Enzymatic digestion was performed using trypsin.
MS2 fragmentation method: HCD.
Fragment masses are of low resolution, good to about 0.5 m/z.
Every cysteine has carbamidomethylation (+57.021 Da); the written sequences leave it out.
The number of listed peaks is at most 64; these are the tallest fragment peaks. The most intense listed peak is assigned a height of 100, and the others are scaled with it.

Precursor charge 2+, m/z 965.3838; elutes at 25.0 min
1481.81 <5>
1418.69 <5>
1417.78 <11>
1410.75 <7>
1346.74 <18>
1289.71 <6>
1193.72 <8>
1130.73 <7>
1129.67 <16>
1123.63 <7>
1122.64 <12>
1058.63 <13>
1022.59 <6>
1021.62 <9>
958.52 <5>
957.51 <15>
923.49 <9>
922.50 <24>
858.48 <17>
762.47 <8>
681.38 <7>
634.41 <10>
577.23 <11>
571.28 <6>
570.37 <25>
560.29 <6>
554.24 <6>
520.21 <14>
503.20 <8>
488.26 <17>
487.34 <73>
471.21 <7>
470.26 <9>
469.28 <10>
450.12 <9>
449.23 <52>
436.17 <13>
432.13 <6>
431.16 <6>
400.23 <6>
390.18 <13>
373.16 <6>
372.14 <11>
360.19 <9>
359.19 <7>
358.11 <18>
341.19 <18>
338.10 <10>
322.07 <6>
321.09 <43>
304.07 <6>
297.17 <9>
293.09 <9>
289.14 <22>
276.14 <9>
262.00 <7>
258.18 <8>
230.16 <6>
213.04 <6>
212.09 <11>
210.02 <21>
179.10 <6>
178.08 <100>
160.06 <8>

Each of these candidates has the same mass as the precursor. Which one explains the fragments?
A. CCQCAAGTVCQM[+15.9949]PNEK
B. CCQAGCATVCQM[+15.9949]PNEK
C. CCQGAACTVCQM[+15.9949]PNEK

B

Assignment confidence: strong, 90%
Fragment annotation:
258.18 → y2-H2O
276.14 → y2
293.09 → a2
304.07 → b2-NH3
321.09 → b2
390.18 → y3
431.16 → b3-H2O
449.23 → b3
450.12 → b3 isotope
469.28 → y4-H2O
487.34 → y4
488.26 → y4 isotope
503.20 → b4-NH3
520.21 → b4
560.29 → b5-NH3
577.23 → b5
634.41 → y5
762.47 → y6
922.50 → y7
923.49 → y7 isotope
1021.62 → y8
1022.59 → y8 isotope
1122.64 → y9
1123.63 → y9 isotope
1193.72 → y10
1410.75 → y12
1481.81 → y13